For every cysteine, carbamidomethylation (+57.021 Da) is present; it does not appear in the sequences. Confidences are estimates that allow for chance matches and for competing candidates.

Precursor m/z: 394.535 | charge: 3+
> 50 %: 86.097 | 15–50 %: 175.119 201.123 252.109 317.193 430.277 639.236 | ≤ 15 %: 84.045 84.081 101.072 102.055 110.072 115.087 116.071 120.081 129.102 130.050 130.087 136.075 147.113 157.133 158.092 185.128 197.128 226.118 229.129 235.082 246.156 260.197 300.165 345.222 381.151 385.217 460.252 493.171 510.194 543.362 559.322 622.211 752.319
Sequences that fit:
* NHEEELLAAR	confident
Theoretical neutral mass: 1180.5836 Da
Explained intensity: 78%
Cleavages seen: 8 of 9
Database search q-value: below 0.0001
Neutral mass: 1180.583 Da
Order taken from the database: N1-H2
Fragment annotation:
y1	175.119
y2	246.156
y3	317.193
y4	430.277
y5	543.362
b2	252.109
b3	381.151
b4	510.194
b5	639.236
b6	752.319
y1-NH3	158.092
y2-NH3	229.129
y3-NH3	300.165
b2-NH3	235.082
b4-NH3	493.171
b5-NH3	622.211
internal-LA-CO	157.133
internal-LA	185.128
Imm-E-H2O	84.045
Imm-L/I	86.097
Imm-E	102.055
Imm-H	110.072

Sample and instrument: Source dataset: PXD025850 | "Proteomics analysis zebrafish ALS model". Sampled organism(s): Danio rerio. Sample conditions: material: whole larvae; time: 6 days post fertilization. Digestion of the proteins employed trypsin. The mass spectrometer was Q Exactive.